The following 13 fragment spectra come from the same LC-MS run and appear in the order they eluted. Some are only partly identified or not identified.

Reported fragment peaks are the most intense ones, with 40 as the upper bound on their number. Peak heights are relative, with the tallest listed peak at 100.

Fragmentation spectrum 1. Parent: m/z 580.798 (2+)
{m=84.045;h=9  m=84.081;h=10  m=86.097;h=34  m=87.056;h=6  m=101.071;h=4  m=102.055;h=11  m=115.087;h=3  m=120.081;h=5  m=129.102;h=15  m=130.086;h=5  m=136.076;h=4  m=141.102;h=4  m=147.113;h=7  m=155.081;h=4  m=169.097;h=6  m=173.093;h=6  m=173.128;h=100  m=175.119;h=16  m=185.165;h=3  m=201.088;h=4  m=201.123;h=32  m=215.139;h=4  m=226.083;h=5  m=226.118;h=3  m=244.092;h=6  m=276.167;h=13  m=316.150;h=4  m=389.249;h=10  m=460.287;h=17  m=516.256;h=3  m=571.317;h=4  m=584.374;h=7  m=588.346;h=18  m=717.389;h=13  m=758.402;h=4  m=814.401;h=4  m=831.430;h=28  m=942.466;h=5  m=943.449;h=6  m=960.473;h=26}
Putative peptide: SLENEQALSR[Methyl]
Conf.: about even
Observed mass: 1159.581 Da
Fragment annotation:
84.045 → imm(E-H2O)
86.097 → imm(L/I)
87.056 → imm(N)
101.071 → imm(Q)
102.055 → imm(E)
173.128 → a2
201.123 → b2
226.083 → EN-H2O internal
244.092 → EN internal
276.167 → y2
389.249 → y3
460.287 → y4
571.317 → y5-NH3
588.346 → y5
717.389 → y6
814.401 → y7-NH3
831.430 → y7
942.466 → y8-H2O
943.449 → y8-NH3
960.473 → y8

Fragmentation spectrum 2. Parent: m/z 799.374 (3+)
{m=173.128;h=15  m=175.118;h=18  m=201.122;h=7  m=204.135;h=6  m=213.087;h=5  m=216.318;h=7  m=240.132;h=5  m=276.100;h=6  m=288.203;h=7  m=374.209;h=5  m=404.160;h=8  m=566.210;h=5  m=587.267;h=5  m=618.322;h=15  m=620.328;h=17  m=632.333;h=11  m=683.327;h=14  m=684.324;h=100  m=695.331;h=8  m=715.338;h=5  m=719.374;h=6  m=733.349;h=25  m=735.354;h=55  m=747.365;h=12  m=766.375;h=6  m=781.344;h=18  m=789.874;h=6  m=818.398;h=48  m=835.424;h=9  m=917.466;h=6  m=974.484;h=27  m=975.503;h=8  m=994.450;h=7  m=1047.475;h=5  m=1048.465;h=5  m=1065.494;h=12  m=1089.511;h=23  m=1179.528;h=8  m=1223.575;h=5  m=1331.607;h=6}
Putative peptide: no confident match
Observed mass: 2395.100 Da

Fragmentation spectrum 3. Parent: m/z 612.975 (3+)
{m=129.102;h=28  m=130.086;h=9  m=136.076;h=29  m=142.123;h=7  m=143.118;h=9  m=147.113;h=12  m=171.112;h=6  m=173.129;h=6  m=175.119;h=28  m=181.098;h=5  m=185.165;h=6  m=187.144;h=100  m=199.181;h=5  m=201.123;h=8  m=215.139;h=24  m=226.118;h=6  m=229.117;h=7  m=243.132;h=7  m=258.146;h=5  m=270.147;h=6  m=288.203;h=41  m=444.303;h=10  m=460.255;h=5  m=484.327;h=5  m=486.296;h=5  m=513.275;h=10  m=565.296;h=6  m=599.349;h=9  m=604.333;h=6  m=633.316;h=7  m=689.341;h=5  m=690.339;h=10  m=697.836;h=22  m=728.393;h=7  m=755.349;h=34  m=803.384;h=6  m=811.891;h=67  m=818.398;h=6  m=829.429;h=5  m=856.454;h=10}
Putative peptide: unknown
Observed mass: 1835.903 Da

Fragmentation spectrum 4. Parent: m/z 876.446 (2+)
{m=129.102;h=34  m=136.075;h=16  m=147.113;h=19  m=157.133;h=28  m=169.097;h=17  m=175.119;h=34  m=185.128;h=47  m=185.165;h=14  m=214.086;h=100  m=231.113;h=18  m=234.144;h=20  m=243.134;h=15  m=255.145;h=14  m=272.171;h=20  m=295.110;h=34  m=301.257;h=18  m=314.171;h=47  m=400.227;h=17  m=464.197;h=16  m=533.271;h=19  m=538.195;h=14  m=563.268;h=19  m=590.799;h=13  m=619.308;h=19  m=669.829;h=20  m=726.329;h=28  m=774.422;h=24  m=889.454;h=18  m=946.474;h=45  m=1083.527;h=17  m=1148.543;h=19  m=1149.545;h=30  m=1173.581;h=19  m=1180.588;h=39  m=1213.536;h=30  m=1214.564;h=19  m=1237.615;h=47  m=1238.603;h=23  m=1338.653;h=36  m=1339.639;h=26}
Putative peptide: ALEVTGPHGDFVQGAPR isolated at M+1
Conf.: almost certain
Observed mass: 1750.877 Da (M+1 peak)
Fragment annotation:
157.133 → a2
169.097 → AP internal
175.119 → y1
185.128 → b2
243.134 → LE internal
255.145 → y2-NH3
272.171 → y2
314.171 → b3
400.227 → y4
533.271 → y10-H2O++
590.799 → y11++
619.308 → y12++
669.829 → y13++
774.422 → y7
889.454 → y8
946.474 → y9
1083.527 → y10
1180.588 → y11
1237.615 → y12
1338.653 → y13

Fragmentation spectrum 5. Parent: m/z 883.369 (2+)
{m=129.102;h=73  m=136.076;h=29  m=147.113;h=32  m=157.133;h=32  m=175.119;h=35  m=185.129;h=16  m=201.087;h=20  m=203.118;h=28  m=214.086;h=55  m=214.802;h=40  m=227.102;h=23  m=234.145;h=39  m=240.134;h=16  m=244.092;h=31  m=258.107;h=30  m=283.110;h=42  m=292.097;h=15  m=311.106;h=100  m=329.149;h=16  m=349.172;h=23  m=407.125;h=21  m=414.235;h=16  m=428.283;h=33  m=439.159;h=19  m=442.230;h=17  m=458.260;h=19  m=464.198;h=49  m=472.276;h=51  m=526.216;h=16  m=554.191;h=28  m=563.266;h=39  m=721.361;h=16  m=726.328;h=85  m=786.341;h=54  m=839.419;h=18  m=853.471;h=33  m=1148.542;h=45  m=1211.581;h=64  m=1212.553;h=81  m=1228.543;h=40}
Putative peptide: FM[Dioxidation]QDPM[Oxidation]EIYVDDSK
Conf.: more likely than not
Other candidates: FM[Dioxidation]QDP[Oxidation]MEIYVDDSK [less likely]
The doubt is over which residue is modified.
Observed mass: 1764.723 Da
Fragment annotation for the leading candidate:
129.102 → y1-H2O
136.076 → imm(Y)
147.113 → y1
234.145 → y2
244.092 → QD internal
283.110 → a2
292.097 → M[Dioxidation]Q internal
311.106 → b2
349.172 → y3
407.125 → M[Dioxidation]QD internal
439.159 → b3
464.198 → y4
554.191 → b4
563.266 → y5
726.328 → y6
839.419 → y7
1148.542 → y10-CH4SO
1212.553 → y10

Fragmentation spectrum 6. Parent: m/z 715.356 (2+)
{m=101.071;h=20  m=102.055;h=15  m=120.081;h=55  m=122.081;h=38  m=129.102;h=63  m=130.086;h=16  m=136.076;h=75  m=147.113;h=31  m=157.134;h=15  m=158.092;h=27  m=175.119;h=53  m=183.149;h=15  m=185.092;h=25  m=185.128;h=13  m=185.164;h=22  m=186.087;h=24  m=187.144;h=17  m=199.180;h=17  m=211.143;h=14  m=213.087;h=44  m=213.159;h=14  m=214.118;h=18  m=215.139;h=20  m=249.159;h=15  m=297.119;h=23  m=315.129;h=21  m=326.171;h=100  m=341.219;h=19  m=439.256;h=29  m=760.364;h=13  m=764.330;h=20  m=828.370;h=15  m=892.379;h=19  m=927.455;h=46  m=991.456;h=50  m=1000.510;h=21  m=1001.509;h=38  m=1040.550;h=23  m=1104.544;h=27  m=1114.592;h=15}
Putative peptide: unassigned
Observed mass: 1428.697 Da

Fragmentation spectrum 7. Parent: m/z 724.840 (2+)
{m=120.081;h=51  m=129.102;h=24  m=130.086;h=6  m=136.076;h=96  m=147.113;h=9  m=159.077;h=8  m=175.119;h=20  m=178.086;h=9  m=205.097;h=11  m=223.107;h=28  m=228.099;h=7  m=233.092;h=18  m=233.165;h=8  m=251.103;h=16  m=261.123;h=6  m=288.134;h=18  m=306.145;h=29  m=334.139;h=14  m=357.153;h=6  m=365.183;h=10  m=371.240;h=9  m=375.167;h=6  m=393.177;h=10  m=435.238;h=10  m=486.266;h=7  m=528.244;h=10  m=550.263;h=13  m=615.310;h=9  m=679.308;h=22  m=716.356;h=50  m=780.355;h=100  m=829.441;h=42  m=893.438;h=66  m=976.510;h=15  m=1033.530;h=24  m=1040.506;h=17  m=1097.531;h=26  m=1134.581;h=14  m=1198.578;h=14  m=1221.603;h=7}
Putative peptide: YSTGFISE[Methyl]DM[Oxidation]IR
Conf.: about even
Observed mass: 1447.665 Da
Fragment annotation:
120.081 → imm(F)
136.076 → imm(Y)
159.077 → TG internal
175.119 → y1
205.097 → GF internal
223.107 → a2
233.092 → b2-H2O
251.103 → b2
288.134 → TGF-H2O internal
306.145 → TGF internal
334.139 → b3-H2O
371.240 → y3-CH4SO
393.177 → STGF internal
435.238 → y3
486.266 → y4-CH4SO
550.263 → y4
716.356 → y6-CH4SO
780.355 → y6
829.441 → y7-CH4SO
893.438 → y7
976.510 → y8-CH4SO
1033.530 → y9-CH4SO
1040.506 → y8
1097.531 → y9
1134.581 → y10-CH4SO
1198.578 → y10
1221.603 → y11-CH4SO

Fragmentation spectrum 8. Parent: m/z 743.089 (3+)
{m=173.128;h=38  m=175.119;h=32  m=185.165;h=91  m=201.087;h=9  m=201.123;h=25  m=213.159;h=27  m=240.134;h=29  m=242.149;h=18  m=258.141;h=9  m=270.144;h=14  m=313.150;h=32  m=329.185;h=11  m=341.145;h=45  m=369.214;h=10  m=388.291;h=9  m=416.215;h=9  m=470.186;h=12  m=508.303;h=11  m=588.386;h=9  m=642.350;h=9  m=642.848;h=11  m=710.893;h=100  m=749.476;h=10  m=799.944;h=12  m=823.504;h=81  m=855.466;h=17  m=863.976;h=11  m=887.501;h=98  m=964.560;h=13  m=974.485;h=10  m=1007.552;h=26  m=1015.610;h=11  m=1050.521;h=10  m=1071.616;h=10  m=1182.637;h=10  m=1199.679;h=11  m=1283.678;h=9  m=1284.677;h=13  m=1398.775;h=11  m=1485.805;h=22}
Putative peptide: VISSIQLSAQQQQNLAEKLK isolated at M+1
Conf.: highly likely
Observed mass: 2226.245 Da (M+1 peak)
Fragment annotation:
185.165 → a2
213.159 → b2
329.185 → SIQ internal
369.214 → b4-H2O
388.291 → y3
416.215 → SSIQ internal
799.944 → y14++
855.466 → y15-NH3++
863.976 → y15++
1007.552 → y18++
1071.616 → y9
1182.637 → y10-NH3
1199.679 → y10
1398.775 → y12
1485.805 → y13

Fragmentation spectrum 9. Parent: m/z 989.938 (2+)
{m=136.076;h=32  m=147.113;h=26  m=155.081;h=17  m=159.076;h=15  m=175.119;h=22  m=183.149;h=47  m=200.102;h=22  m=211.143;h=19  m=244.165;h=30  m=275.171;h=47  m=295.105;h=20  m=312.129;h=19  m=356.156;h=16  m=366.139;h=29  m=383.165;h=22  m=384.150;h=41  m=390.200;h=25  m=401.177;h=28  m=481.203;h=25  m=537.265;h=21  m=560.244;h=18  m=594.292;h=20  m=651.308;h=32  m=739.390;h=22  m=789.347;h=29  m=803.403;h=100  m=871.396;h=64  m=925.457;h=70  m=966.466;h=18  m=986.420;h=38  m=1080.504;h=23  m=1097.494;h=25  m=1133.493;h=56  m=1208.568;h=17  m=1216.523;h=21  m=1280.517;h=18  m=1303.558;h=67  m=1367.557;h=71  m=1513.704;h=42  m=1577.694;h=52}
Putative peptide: AGASNPISM[Oxidation]FDGYNFDGAK isolated at M+1
Conf.: almost certain
Observed mass: 1977.861 Da (M+1 peak)
Fragment annotation:
136.076 → imm(Y)
147.113 → y1
159.076 → AS internal
183.149 → PI-CO internal
200.102 → b3
211.143 → PI internal
275.171 → y3
383.165 → b5-H2O
384.150 → b5-NH3
390.200 → y4
401.177 → b5
481.203 → b6-NH3
537.265 → y5
594.292 → b7-NH3
651.308 → y6
789.347 → y14++
871.396 → y8
986.420 → y9
1133.493 → y10
1216.523 → y11-CH4SO
1280.517 → y11
1303.558 → y12-CH4SO
1367.557 → y12
1577.694 → y14

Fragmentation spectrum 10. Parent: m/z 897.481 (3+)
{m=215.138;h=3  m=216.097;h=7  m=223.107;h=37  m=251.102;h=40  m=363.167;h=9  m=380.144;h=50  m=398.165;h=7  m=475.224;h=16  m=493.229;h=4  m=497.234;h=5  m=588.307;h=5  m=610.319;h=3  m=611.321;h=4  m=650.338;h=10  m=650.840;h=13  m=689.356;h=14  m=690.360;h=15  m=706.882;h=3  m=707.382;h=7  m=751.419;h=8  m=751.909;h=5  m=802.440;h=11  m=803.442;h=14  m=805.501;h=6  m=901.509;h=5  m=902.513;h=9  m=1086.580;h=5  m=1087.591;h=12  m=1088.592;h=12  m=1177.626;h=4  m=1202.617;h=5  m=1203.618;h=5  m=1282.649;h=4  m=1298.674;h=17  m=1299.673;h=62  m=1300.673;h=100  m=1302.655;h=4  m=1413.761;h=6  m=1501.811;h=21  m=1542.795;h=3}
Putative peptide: SQFLLTGSAGQVPAGVENEPHAVVLR[Methyl]
Conf.: less likely
Other candidates: SQFLLTGSAGQVPAGVE[Methyl]NEPHAVVLR [less likely]
The doubt is over which residue is modified.
Observed mass: 2689.421 Da
Fragment annotation for the leading candidate:
216.097 → b2
363.167 → b3
751.419 → y14++
805.501 → y7
1177.626 → y10
1501.811 → y14

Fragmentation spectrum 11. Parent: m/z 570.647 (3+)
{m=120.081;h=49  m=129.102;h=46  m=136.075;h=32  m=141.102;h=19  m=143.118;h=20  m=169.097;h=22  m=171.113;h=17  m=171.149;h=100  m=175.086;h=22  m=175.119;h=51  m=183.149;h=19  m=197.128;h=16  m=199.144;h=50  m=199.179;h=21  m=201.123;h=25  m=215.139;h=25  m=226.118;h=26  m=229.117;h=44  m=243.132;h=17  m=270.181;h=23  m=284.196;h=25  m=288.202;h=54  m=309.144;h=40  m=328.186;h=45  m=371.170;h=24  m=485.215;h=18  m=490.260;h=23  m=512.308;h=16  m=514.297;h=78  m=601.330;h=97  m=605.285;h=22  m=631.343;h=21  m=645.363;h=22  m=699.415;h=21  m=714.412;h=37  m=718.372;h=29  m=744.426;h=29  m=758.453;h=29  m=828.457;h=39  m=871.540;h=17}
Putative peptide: VVEIAPAW[Dioxidation]NLAPELR
Conf.: less likely
Observed mass: 1708.919 Da
Fragment annotation:
171.149 → a2
175.119 → y1
199.144 → b2
288.202 → y2
328.186 → b3
512.308 → b5
514.297 → y4

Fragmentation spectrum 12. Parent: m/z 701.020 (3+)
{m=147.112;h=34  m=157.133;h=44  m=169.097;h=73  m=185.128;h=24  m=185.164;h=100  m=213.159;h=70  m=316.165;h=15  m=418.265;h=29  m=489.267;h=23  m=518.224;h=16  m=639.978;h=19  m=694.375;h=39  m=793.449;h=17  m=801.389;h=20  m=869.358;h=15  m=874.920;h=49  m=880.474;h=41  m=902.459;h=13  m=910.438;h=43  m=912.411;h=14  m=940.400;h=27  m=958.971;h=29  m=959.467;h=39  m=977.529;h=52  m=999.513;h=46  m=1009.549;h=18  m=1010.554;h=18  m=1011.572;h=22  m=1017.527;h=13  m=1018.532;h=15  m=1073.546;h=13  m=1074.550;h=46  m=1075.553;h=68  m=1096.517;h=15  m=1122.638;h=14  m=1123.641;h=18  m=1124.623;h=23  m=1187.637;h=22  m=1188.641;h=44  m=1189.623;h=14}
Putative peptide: LAPAFSDLDTAPSVFETGIK with a sodium ion in place of a proton (+21.982 Da); the site is not settled
Conf.: highly likely
Observed mass: 2100.038 Da
Fragment annotation:
147.112 → y1
157.133 → a2
185.128 → b2
316.165 → PAF internal
418.265 → y4
489.267 → y9++
518.224 → PAFSD internal
694.375 → y6
793.449 → y7
801.389 → y15++
874.920 → y16++
880.474 → y8
910.438 → y17++
958.971 → y18++
959.467 → y18++ isotope
977.529 → y9

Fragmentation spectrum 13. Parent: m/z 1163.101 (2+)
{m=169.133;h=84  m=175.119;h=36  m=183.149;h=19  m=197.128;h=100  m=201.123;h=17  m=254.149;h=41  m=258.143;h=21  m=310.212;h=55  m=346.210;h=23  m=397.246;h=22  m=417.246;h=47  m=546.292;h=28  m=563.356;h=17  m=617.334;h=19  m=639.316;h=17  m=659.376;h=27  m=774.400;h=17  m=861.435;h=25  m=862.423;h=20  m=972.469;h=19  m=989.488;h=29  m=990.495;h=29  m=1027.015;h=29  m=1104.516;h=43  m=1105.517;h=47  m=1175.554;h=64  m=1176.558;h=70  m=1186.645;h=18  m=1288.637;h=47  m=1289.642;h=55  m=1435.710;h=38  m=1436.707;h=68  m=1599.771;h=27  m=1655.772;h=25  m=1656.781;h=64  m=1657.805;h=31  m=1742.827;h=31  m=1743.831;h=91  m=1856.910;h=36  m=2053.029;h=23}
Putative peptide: ATVPVLSGYFLADQSDLEAAQK isolated at M+2
Conf.: almost certain
Observed mass: 2324.187 Da (M+2 peak)
Fragment annotation:
254.149 → b3-H2O
258.143 → y2-NH3
310.212 → PVL internal
346.210 → y3
397.246 → TVPV internal
417.246 → y4
546.292 → y5
563.356 → b6-H2O
617.334 → PVLSGY internal
659.376 → y6
774.400 → y7
861.435 → y8
972.469 → y9-NH3
989.488 → y9
990.495 → y9 isotope
1104.516 → y10
1105.517 → y10 isotope
1175.554 → y11
1176.558 → y11 isotope
1288.637 → y12
1289.642 → y12 isotope
1435.710 → y13
1436.707 → y13 isotope
1742.827 → y16
1743.831 → y16 isotope

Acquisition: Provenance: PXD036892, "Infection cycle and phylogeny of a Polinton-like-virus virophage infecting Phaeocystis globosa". Sample details: method: Q Exactive HF. Enzyme: trypsin. Fragmentation | HCD.